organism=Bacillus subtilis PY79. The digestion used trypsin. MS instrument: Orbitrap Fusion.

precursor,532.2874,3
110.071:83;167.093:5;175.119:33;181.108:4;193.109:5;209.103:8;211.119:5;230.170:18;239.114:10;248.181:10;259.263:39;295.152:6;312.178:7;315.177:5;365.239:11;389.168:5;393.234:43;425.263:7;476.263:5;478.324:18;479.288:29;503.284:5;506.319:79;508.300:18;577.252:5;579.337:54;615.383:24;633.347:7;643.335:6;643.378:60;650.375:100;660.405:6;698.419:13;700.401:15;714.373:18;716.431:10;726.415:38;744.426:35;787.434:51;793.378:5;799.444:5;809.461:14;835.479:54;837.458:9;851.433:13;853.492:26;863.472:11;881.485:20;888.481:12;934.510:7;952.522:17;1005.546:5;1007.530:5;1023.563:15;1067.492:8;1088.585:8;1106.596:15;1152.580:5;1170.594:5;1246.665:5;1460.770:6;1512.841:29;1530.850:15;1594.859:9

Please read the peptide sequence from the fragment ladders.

Precursor m/z = 532.2874, charge = 3+, neutral mass = 1593.840 Da.

y-ion series, C-terminus onward, starting at 19.018 (water plus a proton):
y1 175.119: +156.101 = R
y2 312.178: +137.059 = H
y3 425.263: +113.085 = L/I
y5 643.335: +218.072 = maybe A + M(+15.99), or M + S; order not shown
y6 714.373: +71.038 = A
y7 851.433: +137.060 = H
Last y -> MH+ (whole peptide): 743.41 = an unresolved gap

Stepping through the b ions from the N-terminus, beginning from a proton (1.007):
b1 393.234: +392.227 = Y with the terminal +229.16
b2 506.319: +113.085 = L/I
b3 643.378: +137.059 = H
b4 744.426: +101.048 = T
b5 881.485: +137.059 = H
b6 952.522: +71.037 = A
b7 1023.563: +71.041 = A
b8 1170.594: +147.031 = M(+15.99)
How far from the last b ion to MH+ minus water? 406.24 = an unresolved gap

Match = (tmt)-YIHTHAAM(ox)LHR, mass (calc.) = 1593.840 Da. Caveat: nothing in these steps tells L from I.

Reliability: almost certain, 99%
Marked peaks: y6-CH4SO 650.375, Imm-H 110.071, b2 506.319, b3 643.378, y5-CH4SO 579.337, y7-CH4SO 787.434, b1 393.234, b4-H2O 726.415, b4 744.426, y1 175.119, a5 853.492, a3 615.383, b5 881.485, cleaved tag 230.170, y6 714.373, y4-CH4SO 508.300, a2 478.324, b6 952.522, b7 1023.563, b8-CH4SO 1106.596, y7 851.433, y8-CH4SO 888.481, b5-H2O 863.472, a1 365.239, a4 716.431, int HT 239.114, parent 1594.859, int HA 209.103, b6-H2O 934.510, y3 425.263, y2 312.178, y2-NH3 295.152, y5 643.335, int HT-CO 211.119, b7-H2O 1005.546, b8 1170.594, b8-H2O 1152.580, int HA-CO 181.108